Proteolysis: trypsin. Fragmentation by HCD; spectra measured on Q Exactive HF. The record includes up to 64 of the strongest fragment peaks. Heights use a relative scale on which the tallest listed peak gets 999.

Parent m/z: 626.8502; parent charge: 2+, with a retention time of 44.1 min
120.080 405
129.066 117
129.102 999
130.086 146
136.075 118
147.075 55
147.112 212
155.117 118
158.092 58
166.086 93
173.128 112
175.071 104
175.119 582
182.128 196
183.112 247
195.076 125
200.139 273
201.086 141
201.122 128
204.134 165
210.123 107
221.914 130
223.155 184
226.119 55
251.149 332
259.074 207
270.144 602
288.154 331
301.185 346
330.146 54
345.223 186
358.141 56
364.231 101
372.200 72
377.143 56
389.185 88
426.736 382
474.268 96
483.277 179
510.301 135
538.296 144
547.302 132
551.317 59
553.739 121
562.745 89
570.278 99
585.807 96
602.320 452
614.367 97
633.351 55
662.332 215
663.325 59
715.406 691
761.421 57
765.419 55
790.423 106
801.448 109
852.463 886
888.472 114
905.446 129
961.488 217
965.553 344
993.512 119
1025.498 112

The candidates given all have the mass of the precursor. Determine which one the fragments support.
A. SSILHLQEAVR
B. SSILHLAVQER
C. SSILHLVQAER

A. Matched ions (b and y): 12 for A, 10 for B and 10 for C.

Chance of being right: 0.99
Matched peaks: 147.075 a2 | 158.092 y1-NH3 | 173.128 int SI-CO | 175.071 b2 | 175.119 y1 | 183.112 int SI-H2O | 201.086 int EA | 201.122 int SI | 223.155 int LH-CO | 251.149 int LH | 270.144 b3-H2O | 288.154 b3 | 345.223 y3 | 364.231 int ILH | 426.736 y7++ | 474.268 y4 | 483.277 y8++ | 510.301 a5 | 538.296 b5 | 602.320 y5 | 715.406 y6 | 761.421 b7-H2O | 852.463 y7 | 965.553 y8